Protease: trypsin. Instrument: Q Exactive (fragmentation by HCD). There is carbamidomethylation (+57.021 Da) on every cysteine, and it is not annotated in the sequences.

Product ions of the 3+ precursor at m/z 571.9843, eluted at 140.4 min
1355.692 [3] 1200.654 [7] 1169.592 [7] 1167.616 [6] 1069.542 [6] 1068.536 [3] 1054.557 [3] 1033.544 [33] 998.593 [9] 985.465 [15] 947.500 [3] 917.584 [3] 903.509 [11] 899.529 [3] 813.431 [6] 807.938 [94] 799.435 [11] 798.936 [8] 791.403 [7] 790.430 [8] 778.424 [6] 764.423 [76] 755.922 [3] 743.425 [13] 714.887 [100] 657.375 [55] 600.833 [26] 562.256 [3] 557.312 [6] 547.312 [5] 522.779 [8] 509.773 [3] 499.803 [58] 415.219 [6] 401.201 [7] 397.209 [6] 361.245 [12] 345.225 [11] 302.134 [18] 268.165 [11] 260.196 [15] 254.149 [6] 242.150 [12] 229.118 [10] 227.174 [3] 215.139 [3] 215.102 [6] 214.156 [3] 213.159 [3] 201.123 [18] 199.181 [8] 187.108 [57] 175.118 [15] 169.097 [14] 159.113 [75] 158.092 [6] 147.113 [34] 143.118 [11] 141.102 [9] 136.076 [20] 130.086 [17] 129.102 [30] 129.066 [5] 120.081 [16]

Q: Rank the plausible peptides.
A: VSVDLSDVRPVGETLK
Estimated probability: 99%

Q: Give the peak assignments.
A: 129.102 y1-H2O, 130.086 y1-NH3, 147.113 y1, 159.113 a2, 169.097 b2-H2O, 187.108 b2, 201.123 internal LS, 215.102 internal VD, 215.139 internal TL, 229.118 internal DL, 254.149 internal PVG, 260.196 y2, 268.165 b3-H2O, 302.134 internal SVD, 361.245 y3, 401.201 b4, 415.219 internal SVDL, 499.803 y9++, 547.312 y5, 557.312 y10++, 600.833 y11++, 657.375 y12++, 714.887 y13++, 743.425 y7, 764.423 y14++, 798.936 y15-H2O++, 799.435 y15-H2O++ isotope, 807.938 y15++, 899.529 y8, 998.593 y9, 1200.654 y11